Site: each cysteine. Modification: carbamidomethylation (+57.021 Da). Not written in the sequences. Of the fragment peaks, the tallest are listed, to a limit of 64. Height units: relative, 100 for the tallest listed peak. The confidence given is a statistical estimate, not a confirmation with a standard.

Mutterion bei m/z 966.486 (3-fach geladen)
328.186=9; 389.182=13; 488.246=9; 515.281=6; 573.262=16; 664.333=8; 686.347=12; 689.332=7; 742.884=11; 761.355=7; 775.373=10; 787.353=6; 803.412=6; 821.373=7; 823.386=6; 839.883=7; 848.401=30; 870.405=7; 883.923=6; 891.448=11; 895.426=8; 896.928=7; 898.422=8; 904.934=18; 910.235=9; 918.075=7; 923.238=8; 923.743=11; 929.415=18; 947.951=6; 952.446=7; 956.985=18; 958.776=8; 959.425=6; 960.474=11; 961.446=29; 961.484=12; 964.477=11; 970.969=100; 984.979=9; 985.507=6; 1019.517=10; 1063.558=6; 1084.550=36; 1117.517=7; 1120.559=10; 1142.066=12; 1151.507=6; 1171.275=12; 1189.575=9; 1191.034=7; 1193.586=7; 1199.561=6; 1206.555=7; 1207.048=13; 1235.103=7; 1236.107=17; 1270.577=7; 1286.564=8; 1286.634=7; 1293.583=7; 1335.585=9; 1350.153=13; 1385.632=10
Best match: VVEVSTDPSAPSRPVDELFSVIPEDGR
Est. probability: 90%
Modified residues: none
Chemical formula: C126H201N33O45
Intensity explained: 21%
Cleavages seen: 9 of 26
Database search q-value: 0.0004
Observed mass: 2896.436 Da
Order not shown by the fragments: S5-T6, P8-A10, P11-L18, F19-V21, P23-R27
Identified fragments: 573.26: y5 | 686.35: y6 | 1019.52: y9 | 956.99: y17++ | 1084.55: y20++ | 1142.07: y21++ | 1236.11: y23++ | 1350.15: y25++ | 328.19: b3 | 960.47: precursor-H2O+++

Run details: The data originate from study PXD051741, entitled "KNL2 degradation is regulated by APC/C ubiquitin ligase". Organism: Arabidopsis thaliana. Experimental condition: extract: IgG bead affinity purification, in-gel tryptic digest. Cleaved with trypsin. The instrument used was maXis.